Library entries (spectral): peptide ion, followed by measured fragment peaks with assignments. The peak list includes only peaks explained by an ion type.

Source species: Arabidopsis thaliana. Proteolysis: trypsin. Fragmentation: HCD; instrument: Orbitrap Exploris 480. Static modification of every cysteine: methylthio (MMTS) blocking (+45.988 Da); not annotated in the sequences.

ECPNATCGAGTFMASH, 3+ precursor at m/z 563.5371
120.081,898 immonium F
156.077,1000 y1
186.088,94 GAG internal
225.099,199 y2-18
243.109,701 y2
251.053,457 a2
261.037,98 b2-18
279.047,127 b2
283.141,336 PNA internal
296.137,106 y3-18
296.632,108 y5^2
314.146,536 y3
366.662,202 y7-18^2
402.179,91 y8-18^2
445.186,631 y4
472.134,114 b4-18
543.170,116 b5-18
592.256,467 y5
644.217,155 b6-18
693.304,134 y6
732.315,236 y7-18
750.325,299 y7
850.236,91 b8-18
860.373,237 y9-18
878.386,174 y9
1009.373,134 y10-18
Estimated probability: 0.99

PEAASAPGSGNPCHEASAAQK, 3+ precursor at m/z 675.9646
129.103,192 y1-18
130.087,102 y1-17
147.113,175 y1
199.108,646 a2
212.104,169 NP internal
227.104,693 b2
230.114,134 AAS internal
258.146,175 y2-17
298.141,674 b3
316.127,72 GSGN internal
369.178,207 b4
413.178,112 PGSGN internal
438.200,103 b5-18
504.280,95 y5
509.235,76 b6-18
527.247,76 b6
544.239,200 y10^2
575.315,83 y6
701.798,87 y14^2
704.363,153 y7
741.316,85 y15-18^2
741.814,134 y15-17^2
750.324,1000 y15^2
785.845,165 y16^2
829.356,98 y17^2
841.419,107 y8
864.879,113 y18^2
1087.471,435 y10
1258.543,86 y12
1499.653,333 y15
Estimated probability: 0.99

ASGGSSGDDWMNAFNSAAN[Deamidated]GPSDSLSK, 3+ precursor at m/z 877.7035
120.081,758 immonium F
129.103,79 y1-18
130.087,43 y1-17
131.082,100 a2
141.066,44 b2-18
147.113,57 y1
159.077,141 b2
159.092,84 immonium W
174.088,37 NS-28 internal
184.073,54 NS-18 internal
186.088,50 NA internal
202.083,153 NS internal
234.146,108 y2
244.094,37 AN[Deamidated]G internal
246.092,79 MN internal
262.120,107 FN internal
273.120,141 b4
300.121,67 PSD internal
315.130,52 AAN[Deamidated]G internal
333.157,68 NAF internal
342.143,120 b5-18
345.142,55 SAAN[Deamidated] internal
347.230,74 y3
367.192,108 y7^2
434.262,200 y4
488.732,38 y10^2
549.290,70 y5
636.325,58 y6
716.245,43 b9-18
733.376,303 y7
734.263,108 b9
772.386,79 y8-18
790.396,1000 y8
887.412,75 y9-18
902.333,138 b10-18
905.425,756 y9
920.341,141 b10
958.451,97 y10-18
976.462,604 y10
1033.373,126 b11-18
1047.501,247 y11
1051.381,151 b11
1116.523,65 y12-18
1134.529,173 y12
1147.411,67 b12-18
1165.429,110 b12
1218.455,87 b13-18
1231.553,74 y13-17
1236.456,237 b13
1248.577,179 y13
1366.517,75 b14-17
1395.644,61 y14
Estimated probability: 0.99

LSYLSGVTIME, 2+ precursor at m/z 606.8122
130.050,264 y1-18
136.076,477 immonium Y
148.061,946 y1
173.129,89 a2
183.114,35 b2-18
187.145,130 TI-28 internal
201.124,159 b2
215.140,137 TI internal
217.137,99 IM-28 internal
226.120,22 SGV-18 internal
240.135,100 LSG-18 internal
244.130,63 SGV internal
245.133,84 IM internal
249.161,53 YL-28 internal
251.104,59 SY internal
258.146,70 LSG internal
261.091,32 y2-18
277.157,46 YL internal
279.102,1000 y2
345.178,62 SGVT internal
346.177,321 b3-18
357.215,52 LSGV internal
364.188,183 b3
371.230,24 GVTI internal
392.186,42 y3
449.279,78 a4
451.218,30 SYLS internal
477.274,94 b4
546.292,42 b5-18
564.304,42 b5
603.316,101 b6-18
621.327,90 b6
692.401,43 a7
702.386,45 b7-18
720.392,80 b7
793.450,21 a8
803.432,264 b8-18
821.444,72 b8
916.514,33 b9-18
Estimated probability: 0.99